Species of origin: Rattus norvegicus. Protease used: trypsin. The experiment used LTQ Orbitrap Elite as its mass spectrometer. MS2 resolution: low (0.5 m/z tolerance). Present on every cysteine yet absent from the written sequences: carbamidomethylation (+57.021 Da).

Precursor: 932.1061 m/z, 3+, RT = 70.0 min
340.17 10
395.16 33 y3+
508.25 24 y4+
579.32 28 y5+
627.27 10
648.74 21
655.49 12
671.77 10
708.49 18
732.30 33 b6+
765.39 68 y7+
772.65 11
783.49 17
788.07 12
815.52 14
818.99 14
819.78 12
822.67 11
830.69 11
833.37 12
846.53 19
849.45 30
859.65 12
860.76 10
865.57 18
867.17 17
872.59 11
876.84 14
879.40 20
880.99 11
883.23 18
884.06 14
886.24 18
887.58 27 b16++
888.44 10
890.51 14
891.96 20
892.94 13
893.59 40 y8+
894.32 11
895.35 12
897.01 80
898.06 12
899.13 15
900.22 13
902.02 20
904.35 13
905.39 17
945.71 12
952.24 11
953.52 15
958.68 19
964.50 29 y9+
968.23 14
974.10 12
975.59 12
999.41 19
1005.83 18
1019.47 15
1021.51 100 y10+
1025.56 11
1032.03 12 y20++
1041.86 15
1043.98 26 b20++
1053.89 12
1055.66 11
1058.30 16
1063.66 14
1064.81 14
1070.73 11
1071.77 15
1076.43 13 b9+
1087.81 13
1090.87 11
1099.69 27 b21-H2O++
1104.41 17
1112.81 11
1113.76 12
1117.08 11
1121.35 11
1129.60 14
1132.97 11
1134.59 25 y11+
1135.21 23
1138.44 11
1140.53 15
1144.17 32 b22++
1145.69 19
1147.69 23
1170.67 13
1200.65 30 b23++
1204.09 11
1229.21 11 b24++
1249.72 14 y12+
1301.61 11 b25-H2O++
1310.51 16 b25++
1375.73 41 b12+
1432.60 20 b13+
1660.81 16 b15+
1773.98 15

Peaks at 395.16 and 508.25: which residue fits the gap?
The observed gap, 113.09, agrees with the residue mass of leucine or isoleucine (L/I), 113.08.

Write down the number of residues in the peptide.
Number of residues: 26.

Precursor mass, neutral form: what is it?
That works out to 2793.296 Da: (m/z − 1.00728) × 3.

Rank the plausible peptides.
TEPM[+15.9949]AWNETADLGLDIGAQGEALGYR (strong); alternatively TEPMAW[+15.9949]NETADLGLDIGAQGEALGYR (very weak)
The doubt is over which residue is modified.

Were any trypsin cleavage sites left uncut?
Zero.

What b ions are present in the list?
b6, b9, b12, b13, b15, b16, b20, b22, b23, b24 and b25.

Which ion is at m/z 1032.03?
m/z 1032.03 represents y20++, namely the last 20 residues (NETADLGLDIGAQGEALGYR), charge 2+.

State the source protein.
Catenin beta-1 (Ctnnb1, Q9WU82), residues 685 to 710.